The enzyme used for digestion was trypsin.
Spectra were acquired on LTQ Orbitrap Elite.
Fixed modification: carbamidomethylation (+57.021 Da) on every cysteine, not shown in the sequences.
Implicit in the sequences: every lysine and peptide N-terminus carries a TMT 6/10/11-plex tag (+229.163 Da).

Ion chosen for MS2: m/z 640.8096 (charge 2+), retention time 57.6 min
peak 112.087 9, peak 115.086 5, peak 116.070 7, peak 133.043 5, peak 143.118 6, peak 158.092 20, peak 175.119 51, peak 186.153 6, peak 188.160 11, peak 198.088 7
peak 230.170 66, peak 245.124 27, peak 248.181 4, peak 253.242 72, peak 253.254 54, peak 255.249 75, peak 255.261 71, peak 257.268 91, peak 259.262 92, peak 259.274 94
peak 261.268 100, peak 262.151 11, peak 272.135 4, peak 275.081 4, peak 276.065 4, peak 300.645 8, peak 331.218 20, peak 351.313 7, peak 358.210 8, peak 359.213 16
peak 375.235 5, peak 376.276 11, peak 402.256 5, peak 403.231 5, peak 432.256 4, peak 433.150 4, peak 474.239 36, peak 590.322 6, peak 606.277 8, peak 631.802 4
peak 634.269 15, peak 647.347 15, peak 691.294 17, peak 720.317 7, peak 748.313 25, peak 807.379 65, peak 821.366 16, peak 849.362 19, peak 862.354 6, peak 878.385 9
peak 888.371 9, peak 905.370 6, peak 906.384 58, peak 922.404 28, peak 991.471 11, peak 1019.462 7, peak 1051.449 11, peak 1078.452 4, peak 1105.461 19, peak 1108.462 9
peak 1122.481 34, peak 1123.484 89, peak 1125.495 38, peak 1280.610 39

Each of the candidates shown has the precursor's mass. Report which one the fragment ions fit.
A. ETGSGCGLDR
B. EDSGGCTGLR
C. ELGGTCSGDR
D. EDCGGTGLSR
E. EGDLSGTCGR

Candidate D. The b and y ion matches total 7 for A, 5 for B, 4 for C, 16 for D and 3 for E.

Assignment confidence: confident
Annotation: 230.170 = intact tag, 807.379 = y8, 906.384 = b7, 175.119 = y1, 1280.610 = parent, 474.239 = b2, 922.404 = y9, 245.124 = y2-NH3, 748.313 = b5, 158.092 = y1-NH3, 331.218 = a1, 849.362 = b6, 691.294 = b4, 821.366 = a6, 359.213 = b1, 634.269 = b3, 647.347 = y7, 262.151 = y2, 991.471 = a8, 112.087 = Imm-R-NH3, 878.385 = a7, 888.371 = b7-H2O, 606.277 = a3, 358.210 = y3-NH3, 720.317 = a5, 1019.462 = b8, 590.322 = y6, 905.370 = y9-NH3, 375.235 = y3, 133.043 = Imm-C(cam), 631.802 = parent-H2O²⁺, 432.256 = y4, 275.081 = CGG internal